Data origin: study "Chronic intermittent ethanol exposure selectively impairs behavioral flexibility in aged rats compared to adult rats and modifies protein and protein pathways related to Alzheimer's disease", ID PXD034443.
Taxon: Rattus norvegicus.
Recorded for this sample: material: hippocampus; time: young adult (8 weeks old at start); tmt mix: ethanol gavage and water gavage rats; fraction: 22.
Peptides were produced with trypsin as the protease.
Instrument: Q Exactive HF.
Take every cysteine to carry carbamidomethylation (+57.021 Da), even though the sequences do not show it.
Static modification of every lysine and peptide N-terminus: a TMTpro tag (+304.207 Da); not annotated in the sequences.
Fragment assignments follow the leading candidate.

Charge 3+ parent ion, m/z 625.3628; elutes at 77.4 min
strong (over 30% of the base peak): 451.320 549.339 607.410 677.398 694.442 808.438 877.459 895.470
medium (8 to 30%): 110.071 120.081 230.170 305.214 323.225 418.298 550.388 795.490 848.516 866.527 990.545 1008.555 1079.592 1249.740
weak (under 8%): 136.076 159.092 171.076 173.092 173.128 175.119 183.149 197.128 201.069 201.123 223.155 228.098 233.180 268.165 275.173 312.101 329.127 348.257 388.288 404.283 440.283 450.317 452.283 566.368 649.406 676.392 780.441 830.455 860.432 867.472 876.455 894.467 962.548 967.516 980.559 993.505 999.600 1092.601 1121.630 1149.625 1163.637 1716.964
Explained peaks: y1+ (451.320) | y2+ (550.388) | y3+ (607.410) | y4+ (694.442) | y5+ (795.490) | y6+ (866.527) | b1+ (418.298) | b2+ (549.339) | b3+ (677.398) | b4+ (808.438) | b5+ (895.470) | b6+ (1008.555) | b7+ (1079.592) | y6-H2O+ (848.516) | b5-H2O+ (877.459) | b6-H2O+ (990.545) | a3+ (649.406) | a4+ (780.441) | a5+ (867.472) | a6+ (980.559) | int. AT (173.092) | int. SL-CO (173.128) | int. SL (201.123) | cleaved tag (305.214)
Best candidate: LMQMSLATSGVK (very high)
Mods: only the fixed ones
Formula: C69[13C]14H146N16[15N]4O23S2
Precursor mass error: +0.2 ppm
Matched intensity: 74%
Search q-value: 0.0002
Protein: Angiomotin (Amot, A0A0G2JX94)
Location: 178-189
Species: Rattus norvegicus
Measured neutral mass: 1873.067 Da